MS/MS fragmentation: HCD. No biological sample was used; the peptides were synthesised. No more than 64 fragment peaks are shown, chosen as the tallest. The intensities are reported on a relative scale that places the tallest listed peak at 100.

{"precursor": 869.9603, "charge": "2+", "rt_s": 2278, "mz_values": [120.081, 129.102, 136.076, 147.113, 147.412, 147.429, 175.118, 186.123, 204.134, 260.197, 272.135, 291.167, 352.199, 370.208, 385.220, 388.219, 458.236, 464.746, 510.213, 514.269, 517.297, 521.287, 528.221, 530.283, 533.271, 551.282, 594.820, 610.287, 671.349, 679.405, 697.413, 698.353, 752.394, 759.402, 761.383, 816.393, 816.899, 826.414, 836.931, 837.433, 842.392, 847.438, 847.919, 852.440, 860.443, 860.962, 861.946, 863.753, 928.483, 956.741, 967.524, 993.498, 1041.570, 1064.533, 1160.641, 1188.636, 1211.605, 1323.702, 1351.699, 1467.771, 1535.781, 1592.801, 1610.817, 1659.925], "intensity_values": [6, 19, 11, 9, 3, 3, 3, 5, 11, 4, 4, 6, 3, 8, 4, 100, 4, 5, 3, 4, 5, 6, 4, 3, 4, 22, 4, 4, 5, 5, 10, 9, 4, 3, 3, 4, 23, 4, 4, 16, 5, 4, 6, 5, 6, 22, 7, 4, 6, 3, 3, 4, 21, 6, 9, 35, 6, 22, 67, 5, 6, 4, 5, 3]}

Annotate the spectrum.
120.08 (Imm-F), 129.10 (y1-H2O), 136.08 (Imm-Y), 147.11 (y1), 186.12 (y2-H2O), 204.13 (y2), 272.14 (b2), 291.17 (y3), 370.21 (y4-H2O), 385.22 (b3), 388.22 (y4), 464.75 (b9^2), 521.29 (b10^2), 533.27 (y5-H2O), 551.28 (y5), 594.82 (b11^2), 671.35 (b6), 698.35 (y6), 860.96 (precursor-H2O^2), 928.48 (b9), 967.52 (y9), 1041.57 (b10), 1160.64 (a11), 1188.64 (b11), 1323.70 (a12), 1351.70 (b12), 1467.77 (y14), 1535.78 (b14), 1592.80 (b15)

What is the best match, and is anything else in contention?
#1 RDIGTQTVGLFYPSGK: 0.99